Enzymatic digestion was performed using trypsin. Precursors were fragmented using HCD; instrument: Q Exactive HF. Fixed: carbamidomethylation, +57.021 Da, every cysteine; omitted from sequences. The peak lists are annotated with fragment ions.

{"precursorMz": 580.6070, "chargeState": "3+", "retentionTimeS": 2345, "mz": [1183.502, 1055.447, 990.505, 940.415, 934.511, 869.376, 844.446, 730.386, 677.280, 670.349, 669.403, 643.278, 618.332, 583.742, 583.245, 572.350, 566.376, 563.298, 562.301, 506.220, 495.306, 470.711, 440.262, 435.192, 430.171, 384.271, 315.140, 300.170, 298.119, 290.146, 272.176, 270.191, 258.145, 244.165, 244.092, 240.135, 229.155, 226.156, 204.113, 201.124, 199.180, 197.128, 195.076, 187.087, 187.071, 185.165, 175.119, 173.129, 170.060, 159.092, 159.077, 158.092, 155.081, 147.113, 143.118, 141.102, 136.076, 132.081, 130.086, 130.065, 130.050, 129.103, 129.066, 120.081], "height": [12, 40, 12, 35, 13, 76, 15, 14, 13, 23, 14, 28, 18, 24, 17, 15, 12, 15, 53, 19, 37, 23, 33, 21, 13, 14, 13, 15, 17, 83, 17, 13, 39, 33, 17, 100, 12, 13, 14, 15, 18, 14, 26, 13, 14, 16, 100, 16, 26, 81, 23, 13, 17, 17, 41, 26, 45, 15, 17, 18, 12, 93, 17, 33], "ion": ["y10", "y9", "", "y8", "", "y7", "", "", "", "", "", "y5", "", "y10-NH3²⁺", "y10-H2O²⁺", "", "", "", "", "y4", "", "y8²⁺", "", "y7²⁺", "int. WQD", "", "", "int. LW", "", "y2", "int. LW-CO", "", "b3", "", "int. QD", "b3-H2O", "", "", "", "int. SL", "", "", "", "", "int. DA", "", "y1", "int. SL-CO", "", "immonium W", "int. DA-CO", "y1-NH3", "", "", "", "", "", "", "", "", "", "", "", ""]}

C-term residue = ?
Arginine, i.e. R.

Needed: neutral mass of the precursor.
The m/z less the proton mass (1.00728), all multiplied by 3, is 1738.799 Da.

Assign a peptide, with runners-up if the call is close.
GSLLWQDAPEHTDDR - 99%